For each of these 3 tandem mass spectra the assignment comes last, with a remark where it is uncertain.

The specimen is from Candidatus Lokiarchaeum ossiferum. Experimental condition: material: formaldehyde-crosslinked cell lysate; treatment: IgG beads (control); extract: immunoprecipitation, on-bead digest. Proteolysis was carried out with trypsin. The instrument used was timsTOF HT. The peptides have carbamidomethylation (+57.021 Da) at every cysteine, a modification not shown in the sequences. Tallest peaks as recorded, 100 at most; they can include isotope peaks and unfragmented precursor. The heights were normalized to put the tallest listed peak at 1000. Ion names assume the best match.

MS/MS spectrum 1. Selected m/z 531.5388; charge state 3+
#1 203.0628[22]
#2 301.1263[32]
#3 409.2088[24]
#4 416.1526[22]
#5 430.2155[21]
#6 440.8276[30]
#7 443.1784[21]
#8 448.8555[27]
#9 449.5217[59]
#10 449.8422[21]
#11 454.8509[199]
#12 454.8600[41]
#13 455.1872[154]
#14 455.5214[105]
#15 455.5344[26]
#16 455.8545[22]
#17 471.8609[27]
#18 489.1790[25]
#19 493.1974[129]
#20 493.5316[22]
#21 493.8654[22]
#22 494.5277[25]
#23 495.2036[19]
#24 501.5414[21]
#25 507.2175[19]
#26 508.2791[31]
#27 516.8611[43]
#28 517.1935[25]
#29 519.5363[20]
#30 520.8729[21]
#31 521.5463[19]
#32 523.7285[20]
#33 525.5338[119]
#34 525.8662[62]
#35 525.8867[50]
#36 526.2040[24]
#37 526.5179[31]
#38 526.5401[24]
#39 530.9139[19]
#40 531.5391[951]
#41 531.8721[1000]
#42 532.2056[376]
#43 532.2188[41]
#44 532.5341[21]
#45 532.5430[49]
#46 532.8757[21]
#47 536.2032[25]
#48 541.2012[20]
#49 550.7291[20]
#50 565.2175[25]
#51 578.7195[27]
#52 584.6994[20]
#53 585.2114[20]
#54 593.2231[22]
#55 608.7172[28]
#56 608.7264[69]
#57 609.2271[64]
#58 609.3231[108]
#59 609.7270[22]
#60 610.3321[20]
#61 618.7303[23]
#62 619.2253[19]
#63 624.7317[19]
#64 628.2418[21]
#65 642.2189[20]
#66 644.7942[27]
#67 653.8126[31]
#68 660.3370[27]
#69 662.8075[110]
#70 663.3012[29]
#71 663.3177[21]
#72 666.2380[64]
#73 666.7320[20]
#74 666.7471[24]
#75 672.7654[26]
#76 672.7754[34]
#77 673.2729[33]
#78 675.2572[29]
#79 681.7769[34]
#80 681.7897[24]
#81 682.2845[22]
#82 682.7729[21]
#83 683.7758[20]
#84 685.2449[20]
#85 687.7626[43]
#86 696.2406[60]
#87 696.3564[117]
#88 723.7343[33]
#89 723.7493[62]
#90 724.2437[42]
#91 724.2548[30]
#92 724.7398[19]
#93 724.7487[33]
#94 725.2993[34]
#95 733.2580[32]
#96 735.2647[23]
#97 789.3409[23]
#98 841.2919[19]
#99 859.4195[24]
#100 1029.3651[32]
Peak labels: y3+ (409.2088); y7++ (430.2155); y4+ (508.2791); precursor-H2O+++ (525.5338); precursor-H2O+++ iso1 (525.8662); precursor-H2O+++ iso2 (526.2040); precursor-H2O+++ iso3 (526.5401); precursor+++ (531.5391); precursor+++ iso1 (531.8721); precursor+++ iso2 (532.2056); precursor+++ iso3 (532.5430); y5+ (609.3231); y5+ iso1 (610.3321); y11++ (662.8075); b11++ (666.2380); y6+ (696.3564); b12++ (723.7493); b12++ iso1 (724.2548); y7+ (859.4195)
Possible sequences:
1. DDPHACYSTVFDK with a calcium ion in place of two protons (+37.947 Da) (unlocalised) (prob. 0.90)

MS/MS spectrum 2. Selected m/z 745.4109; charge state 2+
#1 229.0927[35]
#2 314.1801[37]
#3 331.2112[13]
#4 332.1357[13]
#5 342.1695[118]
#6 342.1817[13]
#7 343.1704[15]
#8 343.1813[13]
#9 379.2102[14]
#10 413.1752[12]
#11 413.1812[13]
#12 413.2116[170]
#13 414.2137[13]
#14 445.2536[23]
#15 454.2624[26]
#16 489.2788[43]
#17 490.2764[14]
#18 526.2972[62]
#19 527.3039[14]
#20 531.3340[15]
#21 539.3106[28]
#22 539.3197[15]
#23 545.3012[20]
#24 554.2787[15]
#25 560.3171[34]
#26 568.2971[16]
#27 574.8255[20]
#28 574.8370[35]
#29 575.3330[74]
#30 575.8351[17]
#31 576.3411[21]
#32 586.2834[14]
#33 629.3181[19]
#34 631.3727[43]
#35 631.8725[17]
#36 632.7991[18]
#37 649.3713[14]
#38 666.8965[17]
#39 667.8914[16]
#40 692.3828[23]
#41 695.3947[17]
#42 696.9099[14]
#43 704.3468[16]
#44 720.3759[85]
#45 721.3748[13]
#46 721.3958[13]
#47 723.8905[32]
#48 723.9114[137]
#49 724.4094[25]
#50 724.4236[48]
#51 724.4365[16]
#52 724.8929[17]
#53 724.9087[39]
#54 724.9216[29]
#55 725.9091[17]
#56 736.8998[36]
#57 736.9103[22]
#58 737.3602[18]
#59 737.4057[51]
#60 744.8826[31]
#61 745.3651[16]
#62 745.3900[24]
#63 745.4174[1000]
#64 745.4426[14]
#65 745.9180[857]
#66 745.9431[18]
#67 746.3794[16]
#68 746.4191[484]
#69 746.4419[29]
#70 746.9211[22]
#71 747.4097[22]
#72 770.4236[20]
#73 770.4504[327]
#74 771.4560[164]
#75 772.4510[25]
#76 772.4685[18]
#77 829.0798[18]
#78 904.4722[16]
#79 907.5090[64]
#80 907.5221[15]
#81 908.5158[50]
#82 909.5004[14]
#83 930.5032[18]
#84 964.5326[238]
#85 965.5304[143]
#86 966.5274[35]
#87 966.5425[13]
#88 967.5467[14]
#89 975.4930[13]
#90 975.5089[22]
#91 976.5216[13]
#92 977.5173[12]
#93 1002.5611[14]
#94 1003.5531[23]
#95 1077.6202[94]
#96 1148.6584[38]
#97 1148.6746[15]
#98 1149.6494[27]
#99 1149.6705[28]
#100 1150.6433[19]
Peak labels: b3+ (229.0927); y3-NH3+ (314.1801); y3+ (331.2112); b4+ (342.1817); internal-AIGH (379.2102); b5+ (413.2116); b5+ iso1 (414.2137); y9-H2O++ (445.2536); y9++ (454.2624); y5+ (489.2788); b6+ (526.2972); b6+ iso1 (527.3039); y11++ (539.3106); y6+ (560.3171); y12++ (574.8255); y13++ (631.3727); y13++ iso1 (631.8725); y14++ (666.8965); a8+ (692.3828); y15++ (695.3947); b8+ (720.3759); b8+ iso1 (721.3748); precursor-NH3++ (736.8998); precursor-NH3++ iso1 (737.4057); precursor++ (745.4174); precursor++ iso1 (745.9180); precursor++ iso2 (746.4191); precursor++ iso3 (746.9211); y8+ (770.4504); y8+ iso1 (771.4560); y9+ (907.5090); y9+ iso1 (908.5158); b10+ (930.5032); y10+ (964.5326); y10+ iso1 (965.5304); y10+ iso2 (966.5274); y11+ (1077.6202); y12+ (1148.6584); y12+ iso1 (1149.6705)
Possible sequences:
1. (carb)-GGAIAIGHPLAASGVR (prob. 0.85)
PTMs: carbamylation on the N-terminus

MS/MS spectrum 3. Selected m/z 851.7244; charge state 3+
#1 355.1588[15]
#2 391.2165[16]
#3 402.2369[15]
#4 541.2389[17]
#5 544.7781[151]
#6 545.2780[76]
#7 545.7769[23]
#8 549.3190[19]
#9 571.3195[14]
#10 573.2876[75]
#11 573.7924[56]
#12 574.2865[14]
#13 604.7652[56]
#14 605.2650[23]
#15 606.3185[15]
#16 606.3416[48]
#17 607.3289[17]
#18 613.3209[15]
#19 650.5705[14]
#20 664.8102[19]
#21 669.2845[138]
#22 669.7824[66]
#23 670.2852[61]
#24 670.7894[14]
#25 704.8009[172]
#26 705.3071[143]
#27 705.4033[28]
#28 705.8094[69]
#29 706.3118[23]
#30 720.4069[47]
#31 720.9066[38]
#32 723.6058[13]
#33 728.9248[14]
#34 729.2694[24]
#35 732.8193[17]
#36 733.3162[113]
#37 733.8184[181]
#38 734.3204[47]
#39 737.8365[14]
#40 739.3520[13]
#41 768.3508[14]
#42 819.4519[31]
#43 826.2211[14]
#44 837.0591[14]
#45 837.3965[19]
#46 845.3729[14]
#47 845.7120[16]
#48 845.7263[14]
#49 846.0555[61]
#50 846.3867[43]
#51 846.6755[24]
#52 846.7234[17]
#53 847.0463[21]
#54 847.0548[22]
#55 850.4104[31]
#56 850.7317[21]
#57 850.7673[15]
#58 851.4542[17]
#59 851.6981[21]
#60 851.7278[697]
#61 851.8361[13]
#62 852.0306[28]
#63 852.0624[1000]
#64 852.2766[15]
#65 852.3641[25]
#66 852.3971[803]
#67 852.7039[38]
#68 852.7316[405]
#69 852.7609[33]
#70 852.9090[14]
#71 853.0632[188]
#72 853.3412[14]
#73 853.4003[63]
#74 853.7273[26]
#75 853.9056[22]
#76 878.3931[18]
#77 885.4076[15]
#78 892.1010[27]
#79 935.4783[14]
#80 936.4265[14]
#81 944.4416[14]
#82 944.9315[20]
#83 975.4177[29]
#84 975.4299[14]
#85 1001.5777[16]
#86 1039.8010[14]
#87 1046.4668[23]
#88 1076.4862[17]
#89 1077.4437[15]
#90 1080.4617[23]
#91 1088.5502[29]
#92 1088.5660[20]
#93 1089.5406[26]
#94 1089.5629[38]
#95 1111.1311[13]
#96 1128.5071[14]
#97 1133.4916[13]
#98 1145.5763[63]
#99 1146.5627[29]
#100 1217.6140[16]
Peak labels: y10++ (544.7781); y10++ iso1 (545.2780); y10++ iso2 (545.7769); y4+ (549.3190); y11++ (573.2876); y11++ iso1 (573.7924); b10++ (604.7652); b10++ iso1 (605.2650); y5+ (606.3416); y13-NH3++ (664.8102); b11++ (669.2845); b11++ iso1 (669.7824); b11++ iso2 (670.2852); b11++ iso3 (670.7894); b12++ (704.8009); b12++ iso1 (705.3071); y6+ (705.4033); b12++ iso2 (705.8094); b12++ iso3 (706.3118); b13++ (733.3162); b13++ iso1 (733.8184); b13++ iso2 (734.3204); y7+ (819.4519); precursor-H2O+++ (845.7263); precursor-NH3+++ (846.0555); precursor-NH3+++ iso1 (846.3867); precursor-NH3+++ iso2 (846.7234); precursor-NH3+++ iso3 (847.0548); precursor+++ (851.7278); precursor+++ iso1 (852.0624); precursor+++ iso2 (852.3971); precursor+++ iso3 (852.7316); b7+ (878.3931); b20++ (1076.4862); b9+ (1080.4617); y10+ (1088.5502); y10+ iso1 (1089.5629); b21++ (1133.4916); y11+ (1145.5763)
Possible sequences:
1. SIEMHHE(me)AMQEAGPGDNVGFNIR (prob. 0.65)
2. SIE(me)MHHEAMQEAGPGDNVGFNIR (prob. 0.20)
The doubt is over which residue is modified.